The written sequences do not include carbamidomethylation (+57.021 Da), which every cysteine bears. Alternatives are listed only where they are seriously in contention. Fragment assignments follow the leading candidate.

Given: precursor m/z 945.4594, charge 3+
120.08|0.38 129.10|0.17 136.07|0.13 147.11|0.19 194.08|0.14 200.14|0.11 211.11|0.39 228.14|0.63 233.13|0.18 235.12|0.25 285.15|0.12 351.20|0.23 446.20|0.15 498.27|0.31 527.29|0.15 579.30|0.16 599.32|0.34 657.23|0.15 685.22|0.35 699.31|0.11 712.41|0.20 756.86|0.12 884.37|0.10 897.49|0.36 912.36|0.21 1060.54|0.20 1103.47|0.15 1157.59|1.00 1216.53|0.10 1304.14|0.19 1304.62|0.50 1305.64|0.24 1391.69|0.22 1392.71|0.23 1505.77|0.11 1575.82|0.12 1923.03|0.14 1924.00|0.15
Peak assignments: y_1 +K 147.11, y_3 +GF 351.20, y_4 +F 498.27, y_5 +T 599.32, y_6 +L 712.41, y_8 +GQ 897.49, y_9 +Y 1060.54, y_10 +P 1157.59, y_10 2+ 579.30, y_12 +SF 1391.69, y_14 +AL 1575.82, y_17 +PHL 1923.03, y_24 2+ 1304.14, b_2 +VQ 228.14, b_3 +G 285.15, b_9 912.36, y_1-H2O 129.10, b_2-NH3 211.11, b_15-H2O 2+ 756.86, a_2 200.14, a_9 884.37, internal-HP 235.12, internal-PYGQ 446.20, F immonium 120.08, Y immonium 136.07
ID: VQGGCDSAHPHLALSFPYGQLTFGFK
Confidence: very high
Close rivals: none close
Mods: only the fixed ones | Molecular formula: C130H188N34O36S | Theoretical neutral mass: 2833.3646 Da | Share of listed intensity explained: 72% | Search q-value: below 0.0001 | Protein's organism: Rattus norvegicus | Residues whose order the peaks leave open: V1-Q2, G4-H9, P10-L12, A13-L14, S15-F16, G19-Q20, G24-F25

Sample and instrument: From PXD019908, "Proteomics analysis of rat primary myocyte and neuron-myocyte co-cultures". This one is from Rattus norvegicus. Enzyme used for proteolysis: trypsin. MS/MS acquired on Q Exactive.